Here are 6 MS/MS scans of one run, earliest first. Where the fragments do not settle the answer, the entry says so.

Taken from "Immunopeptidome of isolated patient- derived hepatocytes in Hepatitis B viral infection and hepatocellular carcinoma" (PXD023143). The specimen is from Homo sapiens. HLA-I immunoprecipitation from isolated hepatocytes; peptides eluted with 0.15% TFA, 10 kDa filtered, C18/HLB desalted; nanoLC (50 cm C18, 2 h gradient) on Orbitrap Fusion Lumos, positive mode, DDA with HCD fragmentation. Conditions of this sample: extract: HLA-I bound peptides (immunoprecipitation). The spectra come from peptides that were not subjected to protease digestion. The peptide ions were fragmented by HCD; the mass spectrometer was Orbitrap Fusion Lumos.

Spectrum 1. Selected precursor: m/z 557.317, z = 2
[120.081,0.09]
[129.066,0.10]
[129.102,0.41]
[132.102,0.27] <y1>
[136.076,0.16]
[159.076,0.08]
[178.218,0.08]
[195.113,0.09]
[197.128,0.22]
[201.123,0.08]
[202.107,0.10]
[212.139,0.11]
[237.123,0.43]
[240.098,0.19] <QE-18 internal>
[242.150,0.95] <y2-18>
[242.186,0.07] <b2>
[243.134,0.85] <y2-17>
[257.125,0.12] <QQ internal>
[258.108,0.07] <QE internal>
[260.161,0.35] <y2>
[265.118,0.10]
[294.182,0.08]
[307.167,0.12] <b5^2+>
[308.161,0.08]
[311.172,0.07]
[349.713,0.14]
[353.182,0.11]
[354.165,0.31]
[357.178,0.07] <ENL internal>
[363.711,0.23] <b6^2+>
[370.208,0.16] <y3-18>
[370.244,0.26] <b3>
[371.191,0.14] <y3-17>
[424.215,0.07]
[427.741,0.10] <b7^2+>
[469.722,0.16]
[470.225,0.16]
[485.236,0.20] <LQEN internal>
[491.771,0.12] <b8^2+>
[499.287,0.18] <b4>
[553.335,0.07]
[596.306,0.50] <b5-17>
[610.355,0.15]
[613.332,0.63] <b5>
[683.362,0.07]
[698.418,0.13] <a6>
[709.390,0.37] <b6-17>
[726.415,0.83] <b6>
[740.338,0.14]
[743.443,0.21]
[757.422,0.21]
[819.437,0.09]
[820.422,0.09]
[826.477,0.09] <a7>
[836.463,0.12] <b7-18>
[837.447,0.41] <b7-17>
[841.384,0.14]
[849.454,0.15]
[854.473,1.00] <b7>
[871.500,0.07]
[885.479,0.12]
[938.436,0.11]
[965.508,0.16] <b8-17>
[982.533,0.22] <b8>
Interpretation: KLQENLQQL
Confidence in the match: probable
Molecular formula: C48H84N14O16 | Theoretical neutral mass: 1112.6190 Da | Intensity explained: 65% | Order not fixed by the main ion series: K1-L2

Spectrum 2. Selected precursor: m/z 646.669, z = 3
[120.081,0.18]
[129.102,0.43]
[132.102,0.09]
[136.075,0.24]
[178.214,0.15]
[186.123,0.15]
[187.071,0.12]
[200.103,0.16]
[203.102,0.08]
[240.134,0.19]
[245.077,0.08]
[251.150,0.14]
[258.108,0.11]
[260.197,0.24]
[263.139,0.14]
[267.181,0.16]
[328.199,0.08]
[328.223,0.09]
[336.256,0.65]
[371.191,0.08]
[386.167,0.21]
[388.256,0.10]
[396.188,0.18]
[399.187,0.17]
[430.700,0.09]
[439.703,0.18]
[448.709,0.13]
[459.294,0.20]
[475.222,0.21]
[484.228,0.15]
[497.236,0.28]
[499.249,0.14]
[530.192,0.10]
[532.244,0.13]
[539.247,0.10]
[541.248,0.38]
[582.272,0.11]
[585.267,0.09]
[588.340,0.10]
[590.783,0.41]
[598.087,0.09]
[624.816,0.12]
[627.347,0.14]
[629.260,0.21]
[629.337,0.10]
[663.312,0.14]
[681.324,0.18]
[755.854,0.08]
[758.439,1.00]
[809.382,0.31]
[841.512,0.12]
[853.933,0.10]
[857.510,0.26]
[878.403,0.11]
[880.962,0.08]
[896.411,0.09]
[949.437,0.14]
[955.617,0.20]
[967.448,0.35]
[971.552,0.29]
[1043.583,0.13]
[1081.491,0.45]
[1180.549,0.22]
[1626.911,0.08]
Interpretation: not identified

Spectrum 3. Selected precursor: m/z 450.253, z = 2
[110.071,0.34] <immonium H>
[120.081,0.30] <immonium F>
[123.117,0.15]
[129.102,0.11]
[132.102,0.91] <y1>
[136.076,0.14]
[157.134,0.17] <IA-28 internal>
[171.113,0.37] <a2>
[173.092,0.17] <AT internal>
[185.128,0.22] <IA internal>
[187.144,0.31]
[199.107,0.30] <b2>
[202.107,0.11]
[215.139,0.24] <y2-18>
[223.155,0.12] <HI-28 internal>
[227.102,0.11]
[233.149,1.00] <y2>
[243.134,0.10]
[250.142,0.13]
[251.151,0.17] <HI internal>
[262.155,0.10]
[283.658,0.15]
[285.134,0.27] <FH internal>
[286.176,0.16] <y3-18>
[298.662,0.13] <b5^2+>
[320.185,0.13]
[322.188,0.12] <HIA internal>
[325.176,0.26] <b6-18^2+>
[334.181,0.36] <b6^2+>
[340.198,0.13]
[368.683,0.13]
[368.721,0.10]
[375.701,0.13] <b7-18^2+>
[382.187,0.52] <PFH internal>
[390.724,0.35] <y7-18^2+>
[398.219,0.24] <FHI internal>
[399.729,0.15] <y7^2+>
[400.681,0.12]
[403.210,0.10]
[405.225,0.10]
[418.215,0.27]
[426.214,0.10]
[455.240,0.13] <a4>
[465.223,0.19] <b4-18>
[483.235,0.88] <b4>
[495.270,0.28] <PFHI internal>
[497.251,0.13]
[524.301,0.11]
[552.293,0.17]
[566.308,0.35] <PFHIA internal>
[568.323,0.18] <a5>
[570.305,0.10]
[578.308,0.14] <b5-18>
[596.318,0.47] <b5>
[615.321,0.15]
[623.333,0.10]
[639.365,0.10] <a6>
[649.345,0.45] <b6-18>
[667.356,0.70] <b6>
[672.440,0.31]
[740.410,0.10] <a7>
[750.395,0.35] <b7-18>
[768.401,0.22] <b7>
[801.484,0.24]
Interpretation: TPFHIATI
Confidence in the match: probable
Molecular formula: C43H66N10O11 | Theoretical neutral mass: 898.4913 Da | Intensity explained: 75% | Order not fixed by the main ion series: F3-H4

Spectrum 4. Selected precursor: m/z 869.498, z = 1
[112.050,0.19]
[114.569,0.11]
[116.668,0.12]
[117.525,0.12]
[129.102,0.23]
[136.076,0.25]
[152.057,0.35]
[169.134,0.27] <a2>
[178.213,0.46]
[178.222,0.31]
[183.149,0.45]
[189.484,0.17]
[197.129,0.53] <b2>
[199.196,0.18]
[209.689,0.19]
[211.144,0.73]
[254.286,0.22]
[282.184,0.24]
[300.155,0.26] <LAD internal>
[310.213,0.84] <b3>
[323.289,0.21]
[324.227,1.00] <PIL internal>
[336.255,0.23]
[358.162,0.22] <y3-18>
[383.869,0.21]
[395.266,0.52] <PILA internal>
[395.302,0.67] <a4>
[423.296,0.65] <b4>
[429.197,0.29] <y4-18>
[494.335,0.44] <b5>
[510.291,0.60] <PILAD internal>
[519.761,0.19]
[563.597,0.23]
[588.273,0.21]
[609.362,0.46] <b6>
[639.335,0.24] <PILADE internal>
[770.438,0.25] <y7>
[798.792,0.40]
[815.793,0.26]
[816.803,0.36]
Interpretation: VPILADEI
Confidence in the match: probable
Molecular formula: C40H68N8O13 | Theoretical neutral mass: 868.4906 Da | Intensity explained: 52% | Order not fixed by the main ion series: E7-I8

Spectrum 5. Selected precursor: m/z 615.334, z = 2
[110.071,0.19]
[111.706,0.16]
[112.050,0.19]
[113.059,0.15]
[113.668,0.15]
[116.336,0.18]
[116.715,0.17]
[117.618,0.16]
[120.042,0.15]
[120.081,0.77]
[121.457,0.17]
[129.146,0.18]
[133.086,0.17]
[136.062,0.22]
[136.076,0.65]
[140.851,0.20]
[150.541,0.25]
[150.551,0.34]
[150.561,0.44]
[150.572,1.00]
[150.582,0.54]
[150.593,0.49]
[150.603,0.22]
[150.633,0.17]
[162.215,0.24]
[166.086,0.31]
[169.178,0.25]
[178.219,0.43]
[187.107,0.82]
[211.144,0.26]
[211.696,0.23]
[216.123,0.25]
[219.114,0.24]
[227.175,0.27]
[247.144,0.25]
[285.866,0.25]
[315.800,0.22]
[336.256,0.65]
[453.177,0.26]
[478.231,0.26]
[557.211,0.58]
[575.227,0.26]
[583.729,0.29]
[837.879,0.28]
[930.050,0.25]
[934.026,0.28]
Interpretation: no peptide assigned

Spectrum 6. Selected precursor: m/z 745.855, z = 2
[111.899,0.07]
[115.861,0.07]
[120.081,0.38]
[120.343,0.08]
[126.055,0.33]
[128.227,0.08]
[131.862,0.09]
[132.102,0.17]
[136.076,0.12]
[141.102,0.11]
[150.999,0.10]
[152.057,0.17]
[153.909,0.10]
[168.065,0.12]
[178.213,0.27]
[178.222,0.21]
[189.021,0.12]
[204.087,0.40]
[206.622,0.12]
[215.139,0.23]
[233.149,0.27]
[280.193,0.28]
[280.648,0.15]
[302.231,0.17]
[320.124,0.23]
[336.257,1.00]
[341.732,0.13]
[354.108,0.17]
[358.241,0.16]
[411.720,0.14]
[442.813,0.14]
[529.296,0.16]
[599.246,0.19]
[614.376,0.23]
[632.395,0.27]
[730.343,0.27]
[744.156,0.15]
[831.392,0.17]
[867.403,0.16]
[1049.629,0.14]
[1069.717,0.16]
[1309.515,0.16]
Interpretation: unknown